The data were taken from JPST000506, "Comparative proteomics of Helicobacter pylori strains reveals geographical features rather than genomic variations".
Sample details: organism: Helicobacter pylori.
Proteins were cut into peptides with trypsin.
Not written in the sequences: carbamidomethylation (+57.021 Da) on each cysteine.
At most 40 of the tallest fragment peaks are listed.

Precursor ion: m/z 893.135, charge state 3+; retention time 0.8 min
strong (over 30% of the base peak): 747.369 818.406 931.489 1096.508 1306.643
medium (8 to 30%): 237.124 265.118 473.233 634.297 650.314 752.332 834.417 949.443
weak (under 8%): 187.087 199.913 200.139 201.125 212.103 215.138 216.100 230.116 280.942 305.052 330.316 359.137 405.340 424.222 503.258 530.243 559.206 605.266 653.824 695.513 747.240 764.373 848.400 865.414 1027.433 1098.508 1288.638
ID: TYIGTLDLWQSAGLNIIAPPEGGYK 90%
Mods: none
Calculated monoisotopic mass: 2676.3799 Da
Explained intensity: 49%
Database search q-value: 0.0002
Measured neutral mass: 2676.383 Da
Order not shown by the fragments: T1-Y2, I3-D7, L8-I16, P20-E21, G22-K25
Explained peaks:
424.222: y4
650.314: y6 +PE
747.369: y7 +P
818.406: y8 +A
931.489: y9 +I
265.118: b2 +TY
764.373: b7
237.124: a2
215.138: internal-TL
216.100: internal-QS